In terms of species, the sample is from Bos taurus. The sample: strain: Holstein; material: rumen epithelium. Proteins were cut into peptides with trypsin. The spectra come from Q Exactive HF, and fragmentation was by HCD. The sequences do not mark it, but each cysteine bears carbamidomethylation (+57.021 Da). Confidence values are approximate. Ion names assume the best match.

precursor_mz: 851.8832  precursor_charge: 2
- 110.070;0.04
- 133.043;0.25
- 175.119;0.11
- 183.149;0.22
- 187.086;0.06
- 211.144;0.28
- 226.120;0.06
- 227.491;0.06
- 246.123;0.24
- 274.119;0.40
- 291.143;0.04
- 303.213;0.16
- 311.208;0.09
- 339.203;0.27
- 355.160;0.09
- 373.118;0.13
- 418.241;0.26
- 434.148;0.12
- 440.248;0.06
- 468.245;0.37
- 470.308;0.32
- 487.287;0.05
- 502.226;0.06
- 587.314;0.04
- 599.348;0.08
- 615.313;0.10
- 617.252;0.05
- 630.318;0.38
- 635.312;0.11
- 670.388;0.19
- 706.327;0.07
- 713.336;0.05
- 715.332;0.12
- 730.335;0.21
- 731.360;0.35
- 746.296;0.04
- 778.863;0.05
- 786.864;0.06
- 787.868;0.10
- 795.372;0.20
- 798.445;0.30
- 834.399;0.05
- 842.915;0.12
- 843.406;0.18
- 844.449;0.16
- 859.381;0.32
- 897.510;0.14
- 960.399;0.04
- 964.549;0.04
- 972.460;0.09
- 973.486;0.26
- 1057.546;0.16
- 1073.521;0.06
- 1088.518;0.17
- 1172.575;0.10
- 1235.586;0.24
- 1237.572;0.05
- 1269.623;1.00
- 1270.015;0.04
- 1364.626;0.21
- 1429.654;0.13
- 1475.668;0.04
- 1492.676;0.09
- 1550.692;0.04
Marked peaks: y1 +R (175.119), y4 +PVV (470.308), y5 +E (599.348), y6 +A (670.388), y7 +Q (798.445), y8 +V (897.510), y9 +C (1057.546), y10 +D (1172.575), y11 +P (1269.623), y11^2 (635.312), y12 +C (1429.654), y12^2 (715.332), b2 +SW (274.119), b3 +C (434.148), y12-H2O^2 (706.327), a2 (246.123), int. CPD (373.118), C(cam) immonium (133.043)
Rank 1: SWCPDCVQAEPVVR (99%)
Calculated mass: 1701.7603 Da; Precursor mass error: -5.0 ppm; Residues whose order the peaks leave open: S1-W2, P11-V13